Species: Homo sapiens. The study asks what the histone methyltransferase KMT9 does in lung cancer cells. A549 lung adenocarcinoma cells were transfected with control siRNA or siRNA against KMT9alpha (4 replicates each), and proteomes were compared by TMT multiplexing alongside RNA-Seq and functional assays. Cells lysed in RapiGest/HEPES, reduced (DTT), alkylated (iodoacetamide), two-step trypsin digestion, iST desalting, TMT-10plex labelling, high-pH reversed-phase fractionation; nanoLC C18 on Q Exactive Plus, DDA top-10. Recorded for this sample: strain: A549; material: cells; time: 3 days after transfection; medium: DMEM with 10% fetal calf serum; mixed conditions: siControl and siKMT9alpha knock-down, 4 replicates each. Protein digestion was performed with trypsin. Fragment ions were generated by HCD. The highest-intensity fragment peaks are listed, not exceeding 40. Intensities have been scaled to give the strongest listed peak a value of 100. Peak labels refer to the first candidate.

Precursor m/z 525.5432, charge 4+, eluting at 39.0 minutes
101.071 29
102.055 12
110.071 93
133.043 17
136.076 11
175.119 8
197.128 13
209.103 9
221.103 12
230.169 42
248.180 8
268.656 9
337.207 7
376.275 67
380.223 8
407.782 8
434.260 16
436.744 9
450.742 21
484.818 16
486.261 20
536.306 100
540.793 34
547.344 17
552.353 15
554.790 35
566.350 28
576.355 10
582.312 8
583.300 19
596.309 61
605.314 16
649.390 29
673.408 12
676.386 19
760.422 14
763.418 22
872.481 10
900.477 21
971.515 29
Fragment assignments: 376.275: y1; 536.306: y2; 268.656: y2²⁺; 649.390: y3; 434.260: b2; 547.344: b3; 676.386: b4; 763.418: b5; 900.477: b6; 450.742: b6²⁺; 971.515: b7; 486.261: b7²⁺; 554.790: b8²⁺; 605.314: b9²⁺; 760.422: y4-NH3; 596.309: b9-H2O²⁺; 872.481: a6; 209.103: int HA; 101.071: Q immonium; 102.055: E immonium; 110.071: H immonium; 133.043: C(cam) immonium; 230.169: cleaved tag
Peptide: (+229.16)-FGLESHAHTIQIC(+57.02)K(+229.16) (prob. 99%)
Modified residues: a TMT 6/10/11-plex tag on the N-terminus, carbamidomethylation on C13 and a TMT 6/10/11-plex tag on K14
Elemental formula: C88[13C]8H153N23[15N]2O25S
Calculated monoisotopic mass: 2098.1399 Da
Share of listed intensity explained: 76%
Cleavages seen: 11 of 13
Protein's organism: Homo sapiens
Observed mass: 2098.144 Da
Order not fixed by the main ion series: F1-G2, I10-Q11